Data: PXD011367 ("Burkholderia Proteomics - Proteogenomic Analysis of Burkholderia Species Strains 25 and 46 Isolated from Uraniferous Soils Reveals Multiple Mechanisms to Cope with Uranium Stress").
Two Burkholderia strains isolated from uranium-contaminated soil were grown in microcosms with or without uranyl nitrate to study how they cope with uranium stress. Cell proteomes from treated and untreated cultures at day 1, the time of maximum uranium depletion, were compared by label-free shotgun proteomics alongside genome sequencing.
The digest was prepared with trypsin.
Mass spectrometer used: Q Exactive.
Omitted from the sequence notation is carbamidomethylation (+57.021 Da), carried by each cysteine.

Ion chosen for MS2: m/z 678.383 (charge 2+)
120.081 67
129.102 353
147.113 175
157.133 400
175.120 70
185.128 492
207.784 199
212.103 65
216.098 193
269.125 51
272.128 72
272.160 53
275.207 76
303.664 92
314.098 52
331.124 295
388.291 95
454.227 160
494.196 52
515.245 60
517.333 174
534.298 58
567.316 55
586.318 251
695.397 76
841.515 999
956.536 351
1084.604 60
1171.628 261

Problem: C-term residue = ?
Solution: K (lysine).

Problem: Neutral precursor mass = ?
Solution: 1354.751 Da, calculated as (m/z − 1.00728) × 2.

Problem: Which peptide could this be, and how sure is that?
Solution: LASQDPNIELKK
How sure: high, 99%

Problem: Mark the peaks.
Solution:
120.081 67 unassigned
129.102 353 y1-H2O
147.113 175 y1
157.133 400 a2
175.120 70 unassigned
185.128 492 b2
207.784 199 unassigned
212.103 65 PN internal
216.098 193 SQ internal
269.125 51 unassigned
272.128 72 unassigned
272.160 53 b3
275.207 76 y2
303.664 92 unassigned
314.098 52 unassigned
331.124 295 SQD internal
388.291 95 y3
454.227 160 PNIE internal
494.196 52 unassigned
515.245 60 b5
517.333 174 y4
534.298 58 unassigned
567.316 55 PNIEL internal
586.318 251 y10++
695.397 76 unassigned
841.515 999 y7
956.536 351 y8
1084.604 60 y9
1171.628 261 y10

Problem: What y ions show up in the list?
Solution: y1, y2, y3, y4, y7, y8, y9 and y10.

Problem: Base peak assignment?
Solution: The peak at m/z 841.515 comes from y7, that is, the last 7 residues (PNIELKK), charge 1+.

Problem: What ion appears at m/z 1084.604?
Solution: m/z 1084.604 represents y9, namely the last 9 residues (QDPNIELKK), charge 1+.